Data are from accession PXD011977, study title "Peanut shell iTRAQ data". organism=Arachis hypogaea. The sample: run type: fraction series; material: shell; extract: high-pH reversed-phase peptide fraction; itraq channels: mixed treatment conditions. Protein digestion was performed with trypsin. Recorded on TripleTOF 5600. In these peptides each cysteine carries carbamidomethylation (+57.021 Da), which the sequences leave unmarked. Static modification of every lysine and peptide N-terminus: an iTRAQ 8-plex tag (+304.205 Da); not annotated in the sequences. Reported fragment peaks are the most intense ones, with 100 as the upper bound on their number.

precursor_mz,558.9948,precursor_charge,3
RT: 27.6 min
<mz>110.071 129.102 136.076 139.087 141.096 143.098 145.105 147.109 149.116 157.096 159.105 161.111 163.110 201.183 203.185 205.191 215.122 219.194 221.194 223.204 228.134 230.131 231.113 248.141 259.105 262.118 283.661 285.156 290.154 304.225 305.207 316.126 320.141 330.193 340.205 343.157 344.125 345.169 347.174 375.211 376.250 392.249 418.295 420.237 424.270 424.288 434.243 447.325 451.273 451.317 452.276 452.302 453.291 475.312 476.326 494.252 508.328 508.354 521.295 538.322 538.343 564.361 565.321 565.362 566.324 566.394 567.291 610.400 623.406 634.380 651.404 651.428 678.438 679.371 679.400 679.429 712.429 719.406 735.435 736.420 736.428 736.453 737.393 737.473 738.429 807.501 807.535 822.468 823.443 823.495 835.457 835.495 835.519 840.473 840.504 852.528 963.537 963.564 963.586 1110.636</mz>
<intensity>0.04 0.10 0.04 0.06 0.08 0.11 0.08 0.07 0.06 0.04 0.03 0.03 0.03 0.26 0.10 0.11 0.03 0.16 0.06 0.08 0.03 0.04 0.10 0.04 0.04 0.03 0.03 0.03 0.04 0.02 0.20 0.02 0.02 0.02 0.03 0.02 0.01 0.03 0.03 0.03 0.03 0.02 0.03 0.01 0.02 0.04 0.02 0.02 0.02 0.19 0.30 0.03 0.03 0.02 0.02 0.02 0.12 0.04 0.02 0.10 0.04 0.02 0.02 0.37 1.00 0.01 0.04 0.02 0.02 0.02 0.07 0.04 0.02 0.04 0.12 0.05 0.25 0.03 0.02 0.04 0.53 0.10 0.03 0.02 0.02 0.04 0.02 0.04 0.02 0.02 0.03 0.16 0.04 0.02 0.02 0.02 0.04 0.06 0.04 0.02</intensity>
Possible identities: {"FNIGVQFGGK": "99%"}
Elemental formula: C64[13C]14H123N19[15N]2O19; Error: -5.3 ppm; Bonds covered: 8 of 9; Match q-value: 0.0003; Protein: Alpha-carbonic anhydrase domain-containing protein (Ahy_A02g005624, A0A445E7P8); Taxon: Arachis hypogaea; Precursor neutral mass: 1673.963 Da; Order not fixed by the main ion series: none
Ion assignments: 129.102 is int(GV-CO); 157.096 is int(GV); 228.134 is int(NI); 262.118 is int(FGG); 285.156 is int(NIG); 424.288 is a1; 451.317 is y1; 452.276 is b1; 538.322 is a2; 565.362 is y3; 566.324 is b2; 651.404 is a3; 679.400 is b3; 712.429 is y4; 719.406 is b4-NH3; 736.428 is b4; 807.501 is a5; 835.495 is b5; 840.473 is y5; 963.564 is b6; 1110.636 is b7